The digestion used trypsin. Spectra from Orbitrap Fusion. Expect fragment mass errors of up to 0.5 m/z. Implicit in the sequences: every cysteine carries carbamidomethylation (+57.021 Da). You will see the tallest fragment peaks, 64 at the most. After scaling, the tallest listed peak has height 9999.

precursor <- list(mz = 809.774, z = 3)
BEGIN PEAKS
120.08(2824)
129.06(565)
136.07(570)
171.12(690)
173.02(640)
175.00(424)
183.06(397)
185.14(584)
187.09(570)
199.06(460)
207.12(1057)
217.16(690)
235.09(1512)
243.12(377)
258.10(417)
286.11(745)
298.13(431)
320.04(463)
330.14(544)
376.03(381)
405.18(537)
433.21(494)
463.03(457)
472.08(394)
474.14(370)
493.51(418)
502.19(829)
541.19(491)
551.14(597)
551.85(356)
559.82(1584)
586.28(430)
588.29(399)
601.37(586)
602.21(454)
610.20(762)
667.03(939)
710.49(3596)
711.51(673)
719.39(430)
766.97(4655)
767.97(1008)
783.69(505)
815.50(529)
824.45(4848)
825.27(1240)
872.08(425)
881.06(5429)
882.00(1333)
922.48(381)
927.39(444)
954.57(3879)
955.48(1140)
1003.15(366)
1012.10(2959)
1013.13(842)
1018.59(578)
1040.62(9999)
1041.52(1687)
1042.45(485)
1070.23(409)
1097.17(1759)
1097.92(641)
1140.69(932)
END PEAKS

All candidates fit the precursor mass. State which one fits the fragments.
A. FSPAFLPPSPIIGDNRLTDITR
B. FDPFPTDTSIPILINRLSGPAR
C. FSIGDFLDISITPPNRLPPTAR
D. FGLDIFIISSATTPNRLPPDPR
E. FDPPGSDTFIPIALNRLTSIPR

It is C, FSIGDFLDISITPPNRLPPTAR.

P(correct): 99%
What each peak is:
120.08 → immonium F
175.00 → y1
207.12 → a2
217.16 → b2-H2O
235.09 → b2
405.18 → b4
502.19 → b5-H2O
541.19 → y5
559.82 → y10^2
667.03 → y12^2
710.49 → y13^2
766.97 → y14^2
824.45 → y15^2
881.06 → y16^2
954.57 → y17^2
1012.10 → y18^2
1040.62 → y19^2
1097.17 → y20^2
1140.69 → y21^2